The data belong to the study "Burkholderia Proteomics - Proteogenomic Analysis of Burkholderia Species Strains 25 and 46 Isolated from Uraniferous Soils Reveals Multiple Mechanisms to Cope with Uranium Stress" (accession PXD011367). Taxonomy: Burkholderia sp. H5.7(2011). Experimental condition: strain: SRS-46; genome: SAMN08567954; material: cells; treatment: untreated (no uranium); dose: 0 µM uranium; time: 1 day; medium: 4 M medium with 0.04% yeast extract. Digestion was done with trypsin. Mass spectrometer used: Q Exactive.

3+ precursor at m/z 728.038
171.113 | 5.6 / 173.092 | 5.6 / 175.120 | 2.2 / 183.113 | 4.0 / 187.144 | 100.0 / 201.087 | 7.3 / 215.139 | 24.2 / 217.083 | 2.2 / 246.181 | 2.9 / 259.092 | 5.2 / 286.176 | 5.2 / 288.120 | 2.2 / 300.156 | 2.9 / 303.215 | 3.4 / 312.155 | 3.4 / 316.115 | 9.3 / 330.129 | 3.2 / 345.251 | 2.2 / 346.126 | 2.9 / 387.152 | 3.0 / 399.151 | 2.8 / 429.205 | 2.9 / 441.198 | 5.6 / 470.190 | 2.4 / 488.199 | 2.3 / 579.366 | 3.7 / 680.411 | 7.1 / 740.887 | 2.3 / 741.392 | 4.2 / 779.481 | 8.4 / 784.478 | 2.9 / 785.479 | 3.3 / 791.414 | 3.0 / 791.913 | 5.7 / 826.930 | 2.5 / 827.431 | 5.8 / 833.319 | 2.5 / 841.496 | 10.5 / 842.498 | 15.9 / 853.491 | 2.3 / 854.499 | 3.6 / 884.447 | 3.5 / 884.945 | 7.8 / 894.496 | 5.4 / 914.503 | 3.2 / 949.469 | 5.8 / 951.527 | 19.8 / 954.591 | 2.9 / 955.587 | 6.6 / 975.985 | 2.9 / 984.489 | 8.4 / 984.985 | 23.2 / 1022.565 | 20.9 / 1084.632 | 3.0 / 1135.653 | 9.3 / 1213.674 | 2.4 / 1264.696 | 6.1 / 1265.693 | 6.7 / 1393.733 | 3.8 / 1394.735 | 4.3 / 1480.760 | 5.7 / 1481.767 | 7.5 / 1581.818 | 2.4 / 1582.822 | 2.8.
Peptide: unassigned